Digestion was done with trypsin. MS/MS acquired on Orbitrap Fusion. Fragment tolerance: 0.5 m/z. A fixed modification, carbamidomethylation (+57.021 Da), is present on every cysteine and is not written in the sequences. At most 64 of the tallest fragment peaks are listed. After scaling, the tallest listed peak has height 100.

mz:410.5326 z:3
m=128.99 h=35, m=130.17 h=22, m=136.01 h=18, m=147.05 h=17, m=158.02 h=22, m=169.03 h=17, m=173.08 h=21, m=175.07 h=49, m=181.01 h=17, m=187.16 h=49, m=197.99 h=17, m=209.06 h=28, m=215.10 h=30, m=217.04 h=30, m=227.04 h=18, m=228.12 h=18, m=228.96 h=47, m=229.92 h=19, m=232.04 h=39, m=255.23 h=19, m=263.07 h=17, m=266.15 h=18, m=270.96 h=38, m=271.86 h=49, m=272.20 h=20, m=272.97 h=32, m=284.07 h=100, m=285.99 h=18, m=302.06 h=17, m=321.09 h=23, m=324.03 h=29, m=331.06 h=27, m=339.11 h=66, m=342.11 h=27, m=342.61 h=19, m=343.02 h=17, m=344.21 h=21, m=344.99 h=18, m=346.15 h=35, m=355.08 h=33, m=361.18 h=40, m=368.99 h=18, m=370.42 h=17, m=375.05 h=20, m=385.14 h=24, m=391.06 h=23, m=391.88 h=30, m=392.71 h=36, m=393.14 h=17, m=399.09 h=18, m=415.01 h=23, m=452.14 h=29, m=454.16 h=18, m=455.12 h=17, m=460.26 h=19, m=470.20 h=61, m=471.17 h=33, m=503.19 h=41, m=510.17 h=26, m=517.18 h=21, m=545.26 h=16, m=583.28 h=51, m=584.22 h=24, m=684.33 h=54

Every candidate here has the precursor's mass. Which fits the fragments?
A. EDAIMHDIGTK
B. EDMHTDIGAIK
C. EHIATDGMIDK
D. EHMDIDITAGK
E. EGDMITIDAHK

Selected: E, EGDMITIDAHK. Matched b and y fragment ions: 1 for A, 3 for B, 2 for C, 1 for D and 10 for E.

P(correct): 0.99
What each peak is: 147.05 is y1, 284.07 is y2, 355.08 is y3, 470.20 is y4, 583.28 is y5, 684.33 is y6, 342.61 is y6 2+, 228.96 is y6 3+, 187.16 is b2, 302.06 is b3, 324.03 is b6 2+, 266.15 is y2-H2O, 452.14 is y4-H2O, 169.03 is b2-H2O, 584.22 is y5 13C